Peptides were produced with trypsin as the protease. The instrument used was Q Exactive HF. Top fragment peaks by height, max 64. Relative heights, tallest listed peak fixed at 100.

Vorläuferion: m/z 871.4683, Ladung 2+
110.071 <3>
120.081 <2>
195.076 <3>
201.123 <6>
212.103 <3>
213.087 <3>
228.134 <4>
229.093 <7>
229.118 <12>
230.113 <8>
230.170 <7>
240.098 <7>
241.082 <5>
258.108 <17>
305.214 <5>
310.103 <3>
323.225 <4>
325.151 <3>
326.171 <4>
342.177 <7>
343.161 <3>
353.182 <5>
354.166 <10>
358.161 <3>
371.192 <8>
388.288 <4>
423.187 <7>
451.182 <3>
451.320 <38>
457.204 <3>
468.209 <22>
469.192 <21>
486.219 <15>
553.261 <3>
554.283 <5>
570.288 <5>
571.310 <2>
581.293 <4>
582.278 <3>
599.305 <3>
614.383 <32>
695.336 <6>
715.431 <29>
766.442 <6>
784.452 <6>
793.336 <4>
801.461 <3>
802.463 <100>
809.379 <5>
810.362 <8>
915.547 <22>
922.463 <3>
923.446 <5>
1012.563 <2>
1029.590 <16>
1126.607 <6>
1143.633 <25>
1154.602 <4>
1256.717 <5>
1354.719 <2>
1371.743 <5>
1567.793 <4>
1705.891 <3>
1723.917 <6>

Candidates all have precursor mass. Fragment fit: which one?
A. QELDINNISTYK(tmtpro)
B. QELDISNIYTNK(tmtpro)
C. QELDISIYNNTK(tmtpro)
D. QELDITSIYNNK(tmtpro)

QELDINNISTYK(tmtpro), candidate A. Count of matched b and y ions: 13 for A, 8 for B, 8 for C and 8 for D.

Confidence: high
Matched peaks: 802.463 (y4), 451.320 (y1), 614.383 (y2), 715.431 (y3), 1143.633 (y7), 468.209 (b4-H2O), 915.547 (y5), 469.192 (b4-NH3), 258.108 (b2), 1029.590 (y6), 486.219 (b4), 229.118 (int(LD)), 354.166 (b3-NH3), 230.113 (a2), 810.362 (b7-NH3), 371.192 (b3), 240.098 (b2-H2O), 342.177 (int(INN)), 229.093 (int(NN)), 1126.607 (y7-NH3), 784.452 (y4-H2O), 201.123 (int(IS)), 695.336 (b6-H2O), 353.182 (b3-H2O), 1256.717 (y8), 923.446 (b8-NH3), 241.082 (b2-NH3), 305.214 (intact tag), 1371.743 (y9), 809.379 (b7-H2O), 228.134 (int(IN)), 581.293 (b5-H2O), 582.278 (b5-NH3), 599.305 (b5), 922.463 (b8-H2O), 457.204 (int(DINN)), 343.161 (int(DIN)), 358.161 (int(ELD)), 1012.563 (y6-NH3), 571.310 (a5), 1354.719 (y9-NH3)